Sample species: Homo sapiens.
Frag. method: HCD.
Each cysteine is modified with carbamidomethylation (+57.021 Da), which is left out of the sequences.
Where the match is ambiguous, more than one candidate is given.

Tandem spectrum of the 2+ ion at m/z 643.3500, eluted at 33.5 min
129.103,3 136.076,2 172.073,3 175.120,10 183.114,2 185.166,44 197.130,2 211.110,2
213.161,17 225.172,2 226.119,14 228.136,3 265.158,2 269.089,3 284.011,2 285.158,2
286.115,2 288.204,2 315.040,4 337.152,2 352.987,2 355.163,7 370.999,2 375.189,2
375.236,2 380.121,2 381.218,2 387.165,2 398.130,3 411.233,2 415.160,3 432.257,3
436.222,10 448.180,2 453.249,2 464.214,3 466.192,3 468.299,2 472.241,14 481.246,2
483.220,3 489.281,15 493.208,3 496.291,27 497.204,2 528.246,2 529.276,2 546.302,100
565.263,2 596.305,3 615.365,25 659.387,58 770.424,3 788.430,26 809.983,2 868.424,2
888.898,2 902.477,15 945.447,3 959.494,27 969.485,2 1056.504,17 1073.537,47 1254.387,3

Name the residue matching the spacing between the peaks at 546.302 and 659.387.
Taking the difference yields 113.085, in agreement with leucine or isoleucine (L/I), residue mass 113.084.

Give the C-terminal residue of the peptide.
Residue: arginine (R).

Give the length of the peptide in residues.
Number of residues: 13.

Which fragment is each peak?
- internal NG, 172.073
- y1, 175.120
- a2, 185.166
- b2, 213.161
- internal LN, 228.136
- internal LNG, 285.158
- internal NGN, 286.115
- y2, 288.204
- y3, 375.236
- internal NGNE, 415.160
- y4, 432.257
- b5-NH3, 481.246
- y5, 489.281
- y6-NH3, 529.276
- y6, 546.302
- y7, 659.387
- y8-H2O, 770.424
- y8, 788.430
- y9, 902.477
- y10, 959.494
- y11-NH3, 1056.504
- y11, 1073.537

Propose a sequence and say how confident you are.
VLNGNEIGGGSIR
Confidence: 99%

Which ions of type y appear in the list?
y1, y2, y3, y4, y5, y6, y7, y8, y9, y10 and y11.